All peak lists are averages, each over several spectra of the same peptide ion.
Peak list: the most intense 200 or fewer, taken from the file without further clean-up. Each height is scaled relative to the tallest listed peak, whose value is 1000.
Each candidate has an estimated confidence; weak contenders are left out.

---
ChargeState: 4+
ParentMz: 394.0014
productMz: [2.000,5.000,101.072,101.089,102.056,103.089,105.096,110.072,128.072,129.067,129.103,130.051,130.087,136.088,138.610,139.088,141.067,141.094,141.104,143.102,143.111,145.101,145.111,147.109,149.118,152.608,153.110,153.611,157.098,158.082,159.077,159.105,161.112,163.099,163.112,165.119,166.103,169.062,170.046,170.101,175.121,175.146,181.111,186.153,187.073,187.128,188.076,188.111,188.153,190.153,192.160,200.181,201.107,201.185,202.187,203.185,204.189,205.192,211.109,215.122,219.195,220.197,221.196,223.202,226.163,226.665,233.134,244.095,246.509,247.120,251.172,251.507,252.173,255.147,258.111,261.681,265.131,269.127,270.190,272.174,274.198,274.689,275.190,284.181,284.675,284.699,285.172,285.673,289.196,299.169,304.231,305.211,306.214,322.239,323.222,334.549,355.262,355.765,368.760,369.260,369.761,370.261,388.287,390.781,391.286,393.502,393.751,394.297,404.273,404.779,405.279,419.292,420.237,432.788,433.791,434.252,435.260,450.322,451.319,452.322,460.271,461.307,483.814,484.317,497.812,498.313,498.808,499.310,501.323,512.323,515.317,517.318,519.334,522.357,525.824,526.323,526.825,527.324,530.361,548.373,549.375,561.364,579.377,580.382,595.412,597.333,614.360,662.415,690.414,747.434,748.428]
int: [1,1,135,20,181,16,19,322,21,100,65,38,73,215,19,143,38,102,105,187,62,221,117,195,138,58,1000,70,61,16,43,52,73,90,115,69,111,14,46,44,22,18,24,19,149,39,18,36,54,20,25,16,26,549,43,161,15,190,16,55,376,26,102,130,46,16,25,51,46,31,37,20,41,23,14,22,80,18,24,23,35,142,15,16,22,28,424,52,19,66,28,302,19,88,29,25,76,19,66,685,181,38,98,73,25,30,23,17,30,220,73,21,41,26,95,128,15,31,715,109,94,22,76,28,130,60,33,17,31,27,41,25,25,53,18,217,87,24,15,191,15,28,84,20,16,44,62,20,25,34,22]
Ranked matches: {"(itraq8)-K(itraq8)AGEGAK(itraq8)": "very strong, 99%"}
Calculated mass: 1571.9763 Da
Matched intensity: 28%
Source protein: Ribose import binding protein RbsB (rbsB, P02925)
Protein's organism: Escherichia coli
Order not fixed by the main ion series: G3-E4
Fragment annotation:
imm E 102.06
y1^2+ 226.16
y1^2+ isotope 226.67
int GEG 244.10
int AGE 258.11
y2^2+ 261.68
whole tag 305.21
whole tag isotope 306.21
b1^2+ 369.26
b1^2+ isotope 369.76
b1^2+ 2nd isotope 370.26
b2^2+ 404.78
b2^2+ isotope 405.28
y1 451.32
y1 isotope 452.32
b4^2+ 497.81
b4^2+ isotope 498.31
b4^2+ 2nd isotope 498.81
b4^2+ 3rd isotope 499.31
b5-18^2+ 517.32
y2 522.36
b5^2+ 526.32
b5^2+ isotope 526.83
b5^2+ 2nd isotope 527.32
y3-18 561.36
y3 579.38
y3 isotope 580.38
y4-18 690.41
y5-18 747.43
y5-18 isotope 748.43

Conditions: The sample under study is from Escherichia coli. Fragmentation | HCD.